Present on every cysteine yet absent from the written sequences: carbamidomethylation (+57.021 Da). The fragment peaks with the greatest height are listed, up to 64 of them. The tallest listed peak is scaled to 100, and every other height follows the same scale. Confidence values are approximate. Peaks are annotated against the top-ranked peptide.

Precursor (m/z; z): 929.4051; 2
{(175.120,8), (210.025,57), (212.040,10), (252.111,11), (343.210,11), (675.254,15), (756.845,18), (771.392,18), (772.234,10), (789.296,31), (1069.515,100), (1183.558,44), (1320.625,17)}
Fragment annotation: {"y1+": 175.120, "int(HN)": 252.111, "b5+": 675.254, "y6+": 771.392, "b6+": 789.296, "y9+": 1069.515, "y10+": 1183.558, "y11+": 1320.625}
Peptide: DYMQHNPSNPQWANR - 90%
Modifications: none
Theoretical neutral mass: 1856.8013 Da
Explained intensity: 70%
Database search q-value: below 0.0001
Observed mass: 1856.796 Da
Order not fixed by the main ion series: D1-Q4, P7-N9, P10-N14

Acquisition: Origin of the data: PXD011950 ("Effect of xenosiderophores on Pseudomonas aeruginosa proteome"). The sample analysed here came from Pseudomonas aeruginosa PAO1. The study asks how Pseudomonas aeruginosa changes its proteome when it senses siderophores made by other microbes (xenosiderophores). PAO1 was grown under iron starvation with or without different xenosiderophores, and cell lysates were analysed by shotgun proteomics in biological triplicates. Experimental condition: strain: PAO1; material: cell lysate; medium: iron-starvation medium. Digestion of the proteins employed trypsin. MS instrument: Q Exactive.